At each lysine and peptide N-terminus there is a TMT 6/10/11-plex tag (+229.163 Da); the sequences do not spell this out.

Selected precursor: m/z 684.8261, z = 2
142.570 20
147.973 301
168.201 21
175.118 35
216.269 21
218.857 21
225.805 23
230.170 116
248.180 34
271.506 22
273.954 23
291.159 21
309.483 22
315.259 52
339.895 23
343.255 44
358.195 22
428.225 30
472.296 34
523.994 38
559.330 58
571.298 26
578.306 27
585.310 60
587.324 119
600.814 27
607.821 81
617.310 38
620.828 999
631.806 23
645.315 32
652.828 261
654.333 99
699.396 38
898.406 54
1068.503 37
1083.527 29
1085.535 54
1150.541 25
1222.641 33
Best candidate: IEDM(ox)M(ox)NQAR
Certainty: 90%
Next best: n/a
Molecular formula: C51[13C]4H94N15[15N]O20S2
Calculated mass: 1367.6376 Da
Bond coverage: 4 of 8
Observed mass: 1367.638 Da
Order not shown by the fragments: M4-A8
Peak assignments:
mz,ion
175.118,y1
343.255,b1
472.296,b2
587.324,b3
571.298,y5-CH4SO
315.259,a1
559.330,a3
652.828,p-CH4SO++
230.170,tag ion

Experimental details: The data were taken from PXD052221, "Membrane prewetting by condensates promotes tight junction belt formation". Sample organism: Canis lupus familiaris. Recorded for this sample: strain: MDCK-II. The digest was prepared with trypsin. The experiment used Orbitrap Fusion Lumos as its mass spectrometer.